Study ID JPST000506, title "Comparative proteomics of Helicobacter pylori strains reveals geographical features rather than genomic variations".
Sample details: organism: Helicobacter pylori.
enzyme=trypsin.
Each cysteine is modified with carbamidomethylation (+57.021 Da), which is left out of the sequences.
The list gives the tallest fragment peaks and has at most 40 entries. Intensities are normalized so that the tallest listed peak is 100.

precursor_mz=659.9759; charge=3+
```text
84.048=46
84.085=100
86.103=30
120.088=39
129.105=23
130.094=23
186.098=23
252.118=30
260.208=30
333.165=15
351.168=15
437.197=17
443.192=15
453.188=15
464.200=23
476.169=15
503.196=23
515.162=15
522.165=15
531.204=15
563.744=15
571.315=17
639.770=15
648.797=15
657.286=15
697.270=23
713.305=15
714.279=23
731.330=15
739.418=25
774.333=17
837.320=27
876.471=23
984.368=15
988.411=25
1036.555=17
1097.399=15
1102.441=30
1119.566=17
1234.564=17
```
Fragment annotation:
| m/z | ion |
|---|---|
| 639.770 | b11-18^2 |
| 713.305 | b6-18 |
| 714.279 | b6-17 |
| 739.418 | y6 |
| 876.471 | y7 |
| 988.411 | b8 |
| 1102.441 | b9 |
| 1119.566 | y9 |
Candidates, best first: {"KAEQNCQENHGQFFIK": "fairly confident, 90%"}
Mods: only the fixed ones; Elemental formula: C85H128N26O27S; Calculated monoisotopic mass: 1976.9163 Da; Precursor error: -5.3 ppm; Bonds covered: 4 of 15; Taxon: Helicobacter pylori; Precursor neutral mass: 1976.906 Da; Order not fixed by the main ion series: K1-Q7, G11-K16